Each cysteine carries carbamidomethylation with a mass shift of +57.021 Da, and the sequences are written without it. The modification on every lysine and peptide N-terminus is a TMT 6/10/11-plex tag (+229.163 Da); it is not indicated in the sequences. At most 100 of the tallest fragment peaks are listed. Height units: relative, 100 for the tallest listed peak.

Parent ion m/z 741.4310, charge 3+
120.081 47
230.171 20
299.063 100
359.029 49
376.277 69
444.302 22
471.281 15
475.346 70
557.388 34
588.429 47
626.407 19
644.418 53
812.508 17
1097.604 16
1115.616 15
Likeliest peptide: TLISPAESSMFQILVK [99%]
Modifications: only the fixed ones
Error: -3.9 ppm
Intensity explained: 72%
Protein: Periostin (postnb, A0A0R4IS83)
Location: 490-505
Organism: Danio rerio
Order taken from the database: T1-L2, P5-A6, E7-S9, M10-I13
Fragment matches:
mz,ion
120.081,imm(F)
230.171,tag ion
376.277,y(1)
444.302,b(2)
475.346,y(2)
557.388,b(3)
588.429,y(3)
626.407,b(4)-H2O
644.418,b(4)
812.508,b(6)
1097.604,b(9)-H2O
1115.616,b(9)

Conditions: Sample origin: Danio rerio. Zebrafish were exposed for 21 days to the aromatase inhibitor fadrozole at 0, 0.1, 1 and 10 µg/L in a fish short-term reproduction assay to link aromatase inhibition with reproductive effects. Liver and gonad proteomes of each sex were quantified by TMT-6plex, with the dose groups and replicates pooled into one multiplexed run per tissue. Experimental condition: material: testis; time: 21 days exposure. The protease used was trypsin. The peptides were measured on Q Exactive.